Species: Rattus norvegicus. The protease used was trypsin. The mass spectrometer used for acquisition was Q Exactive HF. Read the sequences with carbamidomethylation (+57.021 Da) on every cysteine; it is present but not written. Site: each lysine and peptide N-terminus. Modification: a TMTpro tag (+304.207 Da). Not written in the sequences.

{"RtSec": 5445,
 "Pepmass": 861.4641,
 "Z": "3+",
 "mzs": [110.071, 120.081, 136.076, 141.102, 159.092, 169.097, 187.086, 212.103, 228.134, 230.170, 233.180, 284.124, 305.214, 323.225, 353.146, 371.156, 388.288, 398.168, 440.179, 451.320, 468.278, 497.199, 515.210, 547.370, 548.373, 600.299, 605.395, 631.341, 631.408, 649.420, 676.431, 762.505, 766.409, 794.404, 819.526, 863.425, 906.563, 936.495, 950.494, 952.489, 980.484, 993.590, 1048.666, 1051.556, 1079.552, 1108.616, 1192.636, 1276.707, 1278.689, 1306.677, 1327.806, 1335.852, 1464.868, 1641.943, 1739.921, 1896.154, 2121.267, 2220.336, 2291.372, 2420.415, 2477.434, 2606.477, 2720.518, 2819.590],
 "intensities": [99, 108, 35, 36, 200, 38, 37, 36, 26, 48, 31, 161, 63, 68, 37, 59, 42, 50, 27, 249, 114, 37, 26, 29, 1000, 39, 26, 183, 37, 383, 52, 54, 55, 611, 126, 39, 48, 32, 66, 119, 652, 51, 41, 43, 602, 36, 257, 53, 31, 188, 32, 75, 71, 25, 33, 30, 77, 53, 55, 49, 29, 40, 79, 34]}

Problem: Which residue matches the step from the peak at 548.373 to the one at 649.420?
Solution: Gap 101.047: threonine (T), residue mass 101.048.

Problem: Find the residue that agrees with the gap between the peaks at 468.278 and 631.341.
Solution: Delta = 163.063; match: tyrosine (Y) (residue mass 163.063).

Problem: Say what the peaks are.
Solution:
* 451.320 = y1 +K
* 548.373 = y2 +P
* 649.420 = y3 +T
* 762.505 = y4 +I
* 819.526 = y5 +G
* 906.563 = y6 +S
* 993.590 = y7 +S
* 1108.616 = y8 +D
* 1276.707 = y10 +PA
* 468.278 = b1 +Y
* 631.341 = b2 +Y
* 794.404 = b3 +Y
* 980.484 = b4 +W
* 1079.552 = b5 +V
* 1192.636 = b6 +I
* 1306.677 = b7 +N
* 631.408 = y3-H2O
* 766.409 = a3
* 952.489 = a4
* 1051.556 = a5
* 1278.689 = a7
* 141.102 = int PA-CO
* 169.097 = int PA
* 212.103 = int NP
* 228.134 = int IN
* 284.124 = int PAD
* 371.156 = int PADS
* 398.168 = int NPAD
* 515.210 = int PADSSG
* 136.076 = immonium Y
* 159.092 = immonium W
* 305.214 = whole tag

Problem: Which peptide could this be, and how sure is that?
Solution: YYYWVINPADSSGITPK
P(correct): 0.99
Next best: nothing close

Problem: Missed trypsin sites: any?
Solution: No, none.

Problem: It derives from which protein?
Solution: Neurobeachin (Nbea, A0A8I6AP41), residues 641 to 657.

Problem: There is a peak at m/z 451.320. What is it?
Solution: The peak at m/z 451.320 is the ion y1, which here means the last residue (K), charge 1+.

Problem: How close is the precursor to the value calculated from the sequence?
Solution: The calculated m/z comes out at 861.4644, for an error of -0.3 ppm.